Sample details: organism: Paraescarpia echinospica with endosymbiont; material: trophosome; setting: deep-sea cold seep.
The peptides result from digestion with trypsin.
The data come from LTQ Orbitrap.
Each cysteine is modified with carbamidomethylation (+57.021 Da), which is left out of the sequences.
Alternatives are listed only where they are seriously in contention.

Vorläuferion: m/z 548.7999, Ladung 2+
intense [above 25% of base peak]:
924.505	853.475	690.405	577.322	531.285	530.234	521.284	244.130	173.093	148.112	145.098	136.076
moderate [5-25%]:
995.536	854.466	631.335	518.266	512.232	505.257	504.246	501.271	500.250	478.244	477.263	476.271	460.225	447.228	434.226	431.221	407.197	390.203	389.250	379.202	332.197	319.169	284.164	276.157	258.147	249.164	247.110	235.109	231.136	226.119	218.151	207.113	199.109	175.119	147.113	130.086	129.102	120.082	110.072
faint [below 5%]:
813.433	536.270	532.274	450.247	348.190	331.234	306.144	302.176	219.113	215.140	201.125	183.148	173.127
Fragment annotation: y1 at 147.11, y2 at 276.16, y4 at 476.27, y5 at 577.32, y6 at 690.41, y7 at 853.48, y8 at 924.51, y9 at 995.54, b2 at 173.09, b3 at 244.13, b4 at 407.20, y1-H2O at 129.10, y1-NH3 at 130.09, y2-H2O at 258.15, b3-H2O at 226.12, a2 at 145.10, a4 at 379.20, internal SI-CO at 173.13, internal SI at 201.13, internal AY-CO at 207.11, internal IT at 215.14, internal AY at 235.11, internal AAY at 306.14, Imm-Y at 136.08
What it could be:
#1 TAAYITSIEK, secure
Molecular formula: C49H81N11O17
Mass error: +3.7 ppm
Intensity explained: 54%
Backbone bonds with an ion: 8 of 9
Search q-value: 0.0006
Order not shown by the fragments: S7-I8